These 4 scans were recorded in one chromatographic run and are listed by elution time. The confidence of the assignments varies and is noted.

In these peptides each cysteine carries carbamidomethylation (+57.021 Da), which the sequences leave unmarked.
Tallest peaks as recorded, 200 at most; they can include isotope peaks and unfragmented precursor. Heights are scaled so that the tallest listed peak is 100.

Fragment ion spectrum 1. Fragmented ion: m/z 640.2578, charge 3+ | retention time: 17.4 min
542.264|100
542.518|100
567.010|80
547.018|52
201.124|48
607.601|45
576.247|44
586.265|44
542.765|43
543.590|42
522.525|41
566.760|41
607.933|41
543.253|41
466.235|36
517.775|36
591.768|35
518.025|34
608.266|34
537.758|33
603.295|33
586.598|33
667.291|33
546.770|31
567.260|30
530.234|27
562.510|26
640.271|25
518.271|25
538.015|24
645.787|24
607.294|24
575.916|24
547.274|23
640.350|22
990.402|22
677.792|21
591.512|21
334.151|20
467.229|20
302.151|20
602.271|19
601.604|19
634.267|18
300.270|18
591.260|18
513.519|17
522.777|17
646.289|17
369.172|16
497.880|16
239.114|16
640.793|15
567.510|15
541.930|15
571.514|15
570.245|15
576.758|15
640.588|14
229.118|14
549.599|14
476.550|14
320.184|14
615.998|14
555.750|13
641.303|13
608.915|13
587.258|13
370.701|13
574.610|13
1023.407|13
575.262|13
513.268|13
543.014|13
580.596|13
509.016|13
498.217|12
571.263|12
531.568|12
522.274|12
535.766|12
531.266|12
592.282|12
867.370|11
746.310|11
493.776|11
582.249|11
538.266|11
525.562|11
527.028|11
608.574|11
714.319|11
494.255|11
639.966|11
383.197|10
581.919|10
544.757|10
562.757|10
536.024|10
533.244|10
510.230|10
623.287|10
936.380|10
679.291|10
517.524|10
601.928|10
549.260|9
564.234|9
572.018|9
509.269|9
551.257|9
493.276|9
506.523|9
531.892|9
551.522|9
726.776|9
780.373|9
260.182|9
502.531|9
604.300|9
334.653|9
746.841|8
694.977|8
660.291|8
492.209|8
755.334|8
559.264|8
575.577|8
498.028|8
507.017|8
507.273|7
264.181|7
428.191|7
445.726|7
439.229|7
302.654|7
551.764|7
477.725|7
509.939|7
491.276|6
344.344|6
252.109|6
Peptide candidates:
1) DLTHSDSES(+79.97)SLHM(+15.99)SDR(+6.02) (confidence 35%)
2) DLTHSDSESS(+79.97)LHM(+15.99)SDR(+6.02) (confidence 25%)
3) DLTHSDS(+79.97)ESSLHM(+15.99)SDR(+6.02) (confidence 5%)
4) something else (confidence 35%)
Fragment annotation for the first candidate: y3 +SDR(+6.02) at 383.20, y4 +M(+15.99) at 530.23, y5 +H at 667.29, y5++ at 334.15, y6 +L at 780.37, y12++ at 726.78, b2 +DL at 229.12, b4 +TH at 467.23, y4-CH4SO at 466.24, y5-CH4SO at 603.30, y5-CH4SO++ at 302.15, y9-H3PO4++ at 533.24, y10-H3PO4++ at 576.76, y11-H3PO4++ at 634.27, y12-H3PO4++ at 677.79, y13-H3PO4++ at 746.31, a2 at 201.12, a4 at 439.23, precursor-H3PO4+++ at 607.60, y5-CH4SO++ M+1 at 302.65, y5++ M+1 at 334.65, y5-CH4SO M+1 at 604.30, precursor-H3PO4+++ M+1 at 607.93, precursor-H3PO4+++ M+2 at 608.27

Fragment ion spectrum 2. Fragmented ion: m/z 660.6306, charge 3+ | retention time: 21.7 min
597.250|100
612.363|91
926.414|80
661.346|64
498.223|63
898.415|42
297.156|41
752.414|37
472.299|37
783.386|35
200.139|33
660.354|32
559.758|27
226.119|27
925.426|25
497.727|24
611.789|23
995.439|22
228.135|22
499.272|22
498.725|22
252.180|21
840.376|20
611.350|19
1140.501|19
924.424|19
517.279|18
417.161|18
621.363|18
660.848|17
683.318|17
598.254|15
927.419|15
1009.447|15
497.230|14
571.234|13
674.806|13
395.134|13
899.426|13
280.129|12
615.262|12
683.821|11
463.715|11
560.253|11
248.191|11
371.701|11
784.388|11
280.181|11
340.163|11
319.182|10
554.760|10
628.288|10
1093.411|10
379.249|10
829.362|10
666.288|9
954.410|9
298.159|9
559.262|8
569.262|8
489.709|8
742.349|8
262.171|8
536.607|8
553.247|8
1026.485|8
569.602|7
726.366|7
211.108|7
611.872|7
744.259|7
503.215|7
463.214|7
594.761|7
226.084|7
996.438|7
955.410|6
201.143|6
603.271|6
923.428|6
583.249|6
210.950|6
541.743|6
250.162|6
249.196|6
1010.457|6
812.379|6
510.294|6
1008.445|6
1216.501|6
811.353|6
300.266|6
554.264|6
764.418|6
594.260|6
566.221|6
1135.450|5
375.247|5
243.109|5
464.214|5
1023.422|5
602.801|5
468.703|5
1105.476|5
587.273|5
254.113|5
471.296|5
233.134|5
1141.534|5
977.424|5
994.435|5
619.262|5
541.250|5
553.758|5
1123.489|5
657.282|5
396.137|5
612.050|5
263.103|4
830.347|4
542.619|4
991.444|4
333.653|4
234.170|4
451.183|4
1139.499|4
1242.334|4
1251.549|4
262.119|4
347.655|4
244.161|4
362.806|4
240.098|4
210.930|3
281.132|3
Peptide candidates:
1) SR(+6.02)S(+79.97)PTPQNQDGDTMVEK(+4.03) (confidence 98%)
Fragment annotation: y2 +EK(+4.03) at 280.18, y3 +V at 379.25, y4 +M at 510.29, y6 +DT at 726.37, y7 +G at 783.39, y8 +D at 898.42, y9 +Q at 1026.49, y12++ +PQN at 683.32, b2 +SR(+6.02) at 250.16, b3 +S(+79.97) at 417.16, b5 +PT at 615.26, b7 +PQ at 840.38, b8 +N at 954.41, b9++ +Q at 541.74, y2-H2O at 262.17, y9-NH3 at 1009.45, y10-NH3 at 1123.49, y11-NH3 at 1251.55, y12-NH3++ at 674.81, b2-NH3 at 233.13, b3-H3PO4 at 319.18, b5-H3PO4 at 517.28, b5-H2O at 597.25, b6-H2O++ at 347.66, b7-H3PO4++ at 371.70, b8-H2O++ at 468.70, a7 at 812.38, int(PQN) at 340.16, int(PQNQD) at 583.25, b5-H2O M+1 at 598.25, y12++ M+1 at 683.82, y7 M+1 at 784.39, y8 M+1 at 899.43, b8 M+1 at 955.41, y9-NH3 M+1 at 1010.46

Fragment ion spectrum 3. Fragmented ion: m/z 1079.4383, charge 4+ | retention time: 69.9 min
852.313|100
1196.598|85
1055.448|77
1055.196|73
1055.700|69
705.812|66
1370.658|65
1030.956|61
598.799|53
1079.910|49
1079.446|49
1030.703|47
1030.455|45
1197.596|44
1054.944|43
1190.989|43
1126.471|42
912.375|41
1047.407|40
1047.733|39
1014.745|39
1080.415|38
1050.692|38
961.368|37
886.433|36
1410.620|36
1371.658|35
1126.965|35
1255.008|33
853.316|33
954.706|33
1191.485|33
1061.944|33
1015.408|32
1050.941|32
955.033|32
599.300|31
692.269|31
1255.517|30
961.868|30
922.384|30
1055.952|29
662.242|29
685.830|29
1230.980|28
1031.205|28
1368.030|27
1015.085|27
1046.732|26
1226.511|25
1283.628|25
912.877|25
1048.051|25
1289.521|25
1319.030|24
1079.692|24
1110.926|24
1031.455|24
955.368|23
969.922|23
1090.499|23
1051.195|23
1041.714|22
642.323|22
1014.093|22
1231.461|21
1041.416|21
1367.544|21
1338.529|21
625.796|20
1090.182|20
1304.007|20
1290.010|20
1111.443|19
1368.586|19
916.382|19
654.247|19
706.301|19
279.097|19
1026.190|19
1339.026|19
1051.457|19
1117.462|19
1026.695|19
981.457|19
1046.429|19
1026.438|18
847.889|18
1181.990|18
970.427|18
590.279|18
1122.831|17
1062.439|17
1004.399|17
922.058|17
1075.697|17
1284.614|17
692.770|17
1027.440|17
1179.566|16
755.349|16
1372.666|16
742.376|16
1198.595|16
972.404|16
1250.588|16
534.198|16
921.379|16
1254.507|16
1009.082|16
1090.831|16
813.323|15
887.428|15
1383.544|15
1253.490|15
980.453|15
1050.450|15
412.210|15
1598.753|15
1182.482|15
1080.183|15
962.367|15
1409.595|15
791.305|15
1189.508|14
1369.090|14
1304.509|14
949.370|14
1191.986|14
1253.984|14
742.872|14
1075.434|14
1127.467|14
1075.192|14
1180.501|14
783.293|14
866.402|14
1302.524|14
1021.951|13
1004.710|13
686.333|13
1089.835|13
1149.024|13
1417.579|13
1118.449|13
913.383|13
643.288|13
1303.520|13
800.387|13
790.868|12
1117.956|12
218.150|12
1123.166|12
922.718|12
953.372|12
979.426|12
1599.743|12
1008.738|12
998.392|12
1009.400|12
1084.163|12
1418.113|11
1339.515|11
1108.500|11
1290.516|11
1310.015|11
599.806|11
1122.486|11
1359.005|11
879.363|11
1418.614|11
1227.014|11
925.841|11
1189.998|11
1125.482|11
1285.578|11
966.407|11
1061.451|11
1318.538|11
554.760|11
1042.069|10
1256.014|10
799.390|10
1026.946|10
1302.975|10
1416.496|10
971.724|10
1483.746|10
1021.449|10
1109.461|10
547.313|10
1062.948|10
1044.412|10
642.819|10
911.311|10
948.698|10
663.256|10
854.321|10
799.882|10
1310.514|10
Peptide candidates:
1) NTADHDES(+79.97)PPRT(+79.97)PTGNAPSSES(+79.97)DIDISSPNVSHDESIAK (confidence 40%)
2) NTADHDES(+79.97)PPRT(+79.97)PTGNAPSS(+79.97)ESDIDISSPNVSHDESIAK (confidence 30%)
3) NTADHDES(+79.97)PPRT(+79.97)PTGNAPS(+79.97)SESDIDISSPNVSHDESIAK (confidence 15%)
4) something else (confidence 15%)
Fragment annotation for the first candidate: y2 +AK at 218.15, y5 +ESI at 547.31, y7 +HD at 799.39, y8 +S at 886.43, y11 +PNV at 1196.60, y11++ at 598.80, y12 +S at 1283.63, y12++ at 642.32, y13 +S at 1370.66, y13++ at 685.83, y14 +I at 1483.75, y14++ at 742.38, y15 +D at 1598.75, y19++ at 1061.94, y31+++ at 1122.49, b6 at 654.25, b7 +E at 783.29, b16++ at 925.84, b17++ +A at 961.37, b24++ at 1359.01, b25++ +D at 1416.50, y11-NH3 at 1179.57, y11-NH3++ at 590.28, y15-H2O++ at 790.87, b8-H3PO4 at 852.31, b9-H3PO4 at 949.37, b10-H3PO4 at 1046.43, b12-H3PO4 at 1383.54, b12-H3PO4++ at 692.27, b14-H3PO4++ at 791.31, b17-H3PO4++ at 912.38, b19-H3PO4++ at 1004.40, b19-H2O++ at 1044.41, b23-H3PO4++ at 1253.49, b24-H3PO4++ at 1310.02, b25-H3PO4++ at 1367.54, precursor-H3PO4++++ at 1054.94, precursor-NH3++++ at 1075.19, precursor++++ at 1079.45, y11++ M+1 at 599.30, y11++ M+2 at 599.81, y12++ M+1 at 642.82, y13++ M+1 at 686.33, b12-H3PO4++ M+1 at 692.77, y14++ M+1 at 742.87, b8-H3PO4 M+1 at 853.32, b8-H3PO4 M+2 at 854.32, y8 M+1 at 887.43, b17-H3PO4++ M+1 at 912.88, b17-H3PO4++ M+2 at 913.38, b17++ M+1 at 961.87, b17++ M+2 at 962.37, precursor-H3PO4++++ M+1 at 1055.20, precursor-H3PO4++++ M+2 at 1055.45, precursor-H3PO4++++ M+3 at 1055.70, y19++ M+1 at 1062.44, y19++ M+2 at 1062.95, precursor-NH3++++ M+1 at 1075.43, precursor++++ M+1 at 1079.69, y11 M+1 at 1197.60, y11 M+2 at 1198.60, b23-H3PO4++ M+1 at 1253.98, b24-H3PO4++ M+1 at 1310.51, y13 M+1 at 1371.66, y13 M+2 at 1372.67, y15 M+1 at 1599.74

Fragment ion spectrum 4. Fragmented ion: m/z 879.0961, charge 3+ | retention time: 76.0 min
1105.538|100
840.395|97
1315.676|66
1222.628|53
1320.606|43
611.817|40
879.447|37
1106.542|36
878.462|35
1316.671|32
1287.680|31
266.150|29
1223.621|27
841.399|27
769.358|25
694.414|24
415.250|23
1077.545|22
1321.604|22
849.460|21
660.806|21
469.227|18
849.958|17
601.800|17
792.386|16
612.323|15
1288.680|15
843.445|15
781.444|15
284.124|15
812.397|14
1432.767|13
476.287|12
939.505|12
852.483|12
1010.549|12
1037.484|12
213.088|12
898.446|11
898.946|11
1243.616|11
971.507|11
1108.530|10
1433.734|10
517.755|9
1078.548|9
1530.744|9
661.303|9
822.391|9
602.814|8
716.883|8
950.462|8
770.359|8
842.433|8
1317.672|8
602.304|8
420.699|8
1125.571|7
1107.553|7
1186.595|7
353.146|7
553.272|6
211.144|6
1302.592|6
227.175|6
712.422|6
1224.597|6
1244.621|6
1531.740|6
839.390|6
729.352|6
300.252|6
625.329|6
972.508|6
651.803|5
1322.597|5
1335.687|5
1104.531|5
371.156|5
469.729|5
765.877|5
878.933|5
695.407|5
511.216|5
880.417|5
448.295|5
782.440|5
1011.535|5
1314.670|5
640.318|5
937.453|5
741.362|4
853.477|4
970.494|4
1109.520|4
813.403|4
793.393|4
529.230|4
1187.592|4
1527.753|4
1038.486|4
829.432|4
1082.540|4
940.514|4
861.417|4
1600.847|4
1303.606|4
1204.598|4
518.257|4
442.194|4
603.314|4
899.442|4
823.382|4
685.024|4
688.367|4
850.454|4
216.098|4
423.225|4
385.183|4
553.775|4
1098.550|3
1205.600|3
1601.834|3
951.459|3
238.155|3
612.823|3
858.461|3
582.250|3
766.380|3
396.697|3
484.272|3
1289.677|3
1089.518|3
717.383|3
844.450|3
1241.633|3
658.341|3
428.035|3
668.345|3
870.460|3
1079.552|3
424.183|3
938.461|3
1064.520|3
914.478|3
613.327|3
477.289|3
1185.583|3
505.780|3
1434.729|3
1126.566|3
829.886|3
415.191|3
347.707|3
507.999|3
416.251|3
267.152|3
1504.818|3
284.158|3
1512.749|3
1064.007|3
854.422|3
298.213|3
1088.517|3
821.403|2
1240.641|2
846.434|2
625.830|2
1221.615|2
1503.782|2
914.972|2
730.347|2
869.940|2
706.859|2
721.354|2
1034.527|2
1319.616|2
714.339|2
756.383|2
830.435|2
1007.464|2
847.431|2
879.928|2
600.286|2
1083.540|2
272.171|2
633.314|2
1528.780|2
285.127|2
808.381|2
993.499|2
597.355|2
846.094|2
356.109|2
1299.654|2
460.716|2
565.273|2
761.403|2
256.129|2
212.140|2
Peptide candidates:
1) R(+6.02)DFTNEAPPAPLPDASASPLS(+79.97)PHR(+6.02) (confidence 99%)
Fragment annotation: y3 +PHR(+6.02) at 415.25, y4 +S(+79.97) at 582.25, y6 +PL at 792.39, y6++ at 396.70, y8 +AS at 950.46, y9 +S at 1037.48, y10 +A at 1108.53, y12 +PD at 1320.61, y12++ at 660.81, y14 +PL at 1530.74, y14++ at 765.88, y17++ +PPA at 898.45, b5 at 640.32, b6 +E at 769.36, b6++ at 385.18, b7 +A at 840.40, b7++ at 420.70, b8 +P at 937.45, b8++ at 469.23, b9++ +P at 517.76, b10 +A at 1105.54, b10++ at 553.27, b11++ +P at 601.80, b12 +L at 1315.68, b12++ at 658.34, b14 +PD at 1527.75, y4-H3PO4 at 484.27, y5-H3PO4 at 597.36, y6-H3PO4 at 694.41, y6-H3PO4++ at 347.71, y7-H3PO4 at 781.44, y8-H3PO4 at 852.48, y9-H3PO4 at 939.51, y10-H3PO4 at 1010.55, y10-H3PO4++ at 505.78, y11-H3PO4 at 1125.57, y12-H3PO4 at 1222.63, y12-H2O at 1302.59, y12-H3PO4++ at 611.82, y12-H2O++ at 651.80, y14-H3PO4 at 1432.77, y14-H3PO4++ at 716.88, y16-H3PO4 at 1600.85, y17-H3PO4++ at 849.46, b7-H2O at 822.39, b8-NH3++ at 460.72, b10-NH3 at 1088.52, a5 at 612.32, a6 at 741.36, a7 at 812.40, a10 at 1077.55, a12 at 1287.68, int(PL) at 211.14, int(PD) at 213.09, int(TN) at 216.10, int(ASP) at 256.13, int(APP) at 266.15, int(PDA) at 284.12, int(PDAS) at 371.16, int(PLPD) at 423.23, int(PDASA) at 442.19, int(PPAPL) at 476.29, int(APP) M+1 at 267.15, int(PDA) M+1 at 285.13, y3 M+1 at 416.25, b8++ M+1 at 469.73, int(PPAPL) M+1 at 477.29, b9++ M+1 at 518.26, b10++ M+1 at 553.78, b11++ M+1 at 602.30, a5 M+1 at 613.33, y12++ M+1 at 661.30, y14-H3PO4++ M+1 at 717.38, y14++ M+1 at 766.38, b6 M+1 at 770.36, y7-H3PO4 M+1 at 782.44, y6 M+1 at 793.39, a7 M+1 at 813.40, b7 M+1 at 841.40, y17-H3PO4++ M+1 at 849.96, y17-H3PO4++ M+2 at 850.45, y17++ M+1 at 898.95, y17++ M+2 at 899.44, b8 M+1 at 938.46, y9-H3PO4 M+1 at 940.51, y8 M+1 at 951.46, y9 M+1 at 1038.49, a10 M+1 at 1078.55, a10 M+2 at 1079.55, b10-NH3 M+1 at 1089.52, b10 M+1 at 1106.54, b10 M+2 at 1107.55, y11-H3PO4 M+1 at 1126.57, y12-H3PO4 M+1 at 1223.62, a12 M+1 at 1288.68, a12 M+2 at 1289.68, y12-H2O M+1 at 1303.61, b12 M+1 at 1316.67, b12 M+2 at 1317.67, y12 M+1 at 1321.60, y12 M+2 at 1322.60, y14 M+1 at 1531.74

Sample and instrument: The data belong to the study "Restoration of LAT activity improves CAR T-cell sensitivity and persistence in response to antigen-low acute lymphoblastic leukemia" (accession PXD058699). The sample was sourced from Homo sapiens. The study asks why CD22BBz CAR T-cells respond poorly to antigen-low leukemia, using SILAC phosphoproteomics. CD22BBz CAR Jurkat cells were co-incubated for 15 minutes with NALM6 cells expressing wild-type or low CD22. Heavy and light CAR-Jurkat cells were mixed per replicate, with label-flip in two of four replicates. Peptides were produced with trypsin as the protease. MS instrument: Q Exactive HF-X | fragmentation: HCD.